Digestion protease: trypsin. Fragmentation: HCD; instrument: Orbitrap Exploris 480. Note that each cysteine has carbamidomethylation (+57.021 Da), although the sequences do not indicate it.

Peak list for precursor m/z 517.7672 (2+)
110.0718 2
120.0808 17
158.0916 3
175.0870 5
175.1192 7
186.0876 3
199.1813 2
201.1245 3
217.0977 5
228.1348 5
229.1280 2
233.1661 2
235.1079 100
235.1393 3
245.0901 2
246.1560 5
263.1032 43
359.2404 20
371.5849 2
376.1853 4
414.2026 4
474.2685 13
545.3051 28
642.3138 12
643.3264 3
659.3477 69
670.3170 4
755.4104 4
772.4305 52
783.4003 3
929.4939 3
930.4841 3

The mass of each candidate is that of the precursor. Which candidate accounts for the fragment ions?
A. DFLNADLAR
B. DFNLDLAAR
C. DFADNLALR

Answer: A (DFLNADLAR). For the b and y ions, the match counts are 9 for A, 5 for B and 4 for C.

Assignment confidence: 0.99
Fragment annotation:
175.1192	y1
246.1560	y2
359.2404	y3
474.2685	y4
545.3051	y5
659.3477	y6
772.4305	y7
263.1032	b2
376.1853	b3
158.0916	y1-NH3
229.1280	y2-NH3
755.4104	y7-NH3
245.0901	b2-H2O
235.1079	a2
186.0876	int(NA)
228.1348	int(LN)
120.0808	immonium F